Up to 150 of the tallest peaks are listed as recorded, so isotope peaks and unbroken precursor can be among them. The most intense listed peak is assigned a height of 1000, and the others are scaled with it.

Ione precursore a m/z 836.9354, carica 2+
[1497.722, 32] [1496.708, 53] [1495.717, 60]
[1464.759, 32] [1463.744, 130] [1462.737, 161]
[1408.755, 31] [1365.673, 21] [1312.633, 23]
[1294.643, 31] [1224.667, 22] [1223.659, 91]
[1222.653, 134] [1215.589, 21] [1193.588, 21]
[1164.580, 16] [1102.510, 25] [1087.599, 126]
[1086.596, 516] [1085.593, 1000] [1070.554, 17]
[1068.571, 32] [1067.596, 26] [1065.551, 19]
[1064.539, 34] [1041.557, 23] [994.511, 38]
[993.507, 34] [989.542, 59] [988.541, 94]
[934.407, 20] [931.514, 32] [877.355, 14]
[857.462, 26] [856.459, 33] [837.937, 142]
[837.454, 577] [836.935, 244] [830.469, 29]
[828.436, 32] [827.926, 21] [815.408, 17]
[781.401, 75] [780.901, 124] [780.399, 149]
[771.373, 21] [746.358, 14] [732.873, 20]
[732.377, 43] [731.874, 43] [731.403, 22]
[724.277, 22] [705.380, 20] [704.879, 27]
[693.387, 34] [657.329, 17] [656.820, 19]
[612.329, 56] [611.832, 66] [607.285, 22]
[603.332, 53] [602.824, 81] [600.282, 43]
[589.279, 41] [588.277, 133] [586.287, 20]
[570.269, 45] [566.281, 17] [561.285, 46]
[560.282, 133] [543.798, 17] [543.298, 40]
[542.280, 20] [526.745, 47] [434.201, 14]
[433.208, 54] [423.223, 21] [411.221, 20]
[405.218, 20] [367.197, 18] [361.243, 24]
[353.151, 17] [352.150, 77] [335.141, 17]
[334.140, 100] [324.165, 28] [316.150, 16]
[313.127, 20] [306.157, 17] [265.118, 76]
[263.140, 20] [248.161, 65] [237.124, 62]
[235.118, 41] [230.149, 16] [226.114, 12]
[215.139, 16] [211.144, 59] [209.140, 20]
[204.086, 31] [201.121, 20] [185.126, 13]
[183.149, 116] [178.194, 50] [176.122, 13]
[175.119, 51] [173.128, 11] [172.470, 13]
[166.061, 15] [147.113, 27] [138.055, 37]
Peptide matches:
  LPPATQ(deam)AHYGGAFLTK	99%
Monoisotopic mass: 1671.8621 Da; Precursor mass error: -3.5 ppm; Intensity explained: 25%; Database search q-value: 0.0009; Protein match: Retinol dehydrogenase 5 (RDH5, Q92781); Observed mass: 1671.856 Da; Residues the ladder does not order: G10-F13
Fragment assignments: 147.11 y_1 | 248.16 y_2 | 361.24 y_3 | 693.39 y_7 | 856.46 y_8 | 993.51 y_9 | 1064.54 y_10 | 1193.59 y_11 | 1294.64 y_12 | 1365.67 y_13 | 1462.74 y_14 | 731.87 y_14^2+ | 780.40 y_15^2+ | 211.14 b_2 | 1312.63 b_13 | 656.82 b_13^2+ | 230.15 y_2-H2O | 183.15 a_2 | 827.93 prec-H2O^2+ | 828.44 prec-NH3^2+ | 836.94 prec^2+ | 367.20 PPAT internal | 607.29 PATQ(deam)AH internal | 732.38 y_14^2+ 13C | 732.87 y_14^2+ 13C2 | 780.90 y_15^2+ 13C | 781.40 y_15^2+ 13C2 | 857.46 y_8 13C | 994.51 y_9 13C | 1065.55 y_10 13C | 1463.74 y_14 13C | 1464.76 y_14 13C2

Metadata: The sample was obtained from Homo sapiens. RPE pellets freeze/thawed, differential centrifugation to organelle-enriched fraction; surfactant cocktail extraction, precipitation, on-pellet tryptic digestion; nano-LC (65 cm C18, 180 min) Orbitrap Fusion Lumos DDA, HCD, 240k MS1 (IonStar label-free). Sample details: material: retinal pigment epithelium, organelle-enriched fraction; clinical group: early AMD (Minnesota Grading System stage 2). The proteins had been digested by trypsin. Data were collected on Orbitrap Fusion Lumos.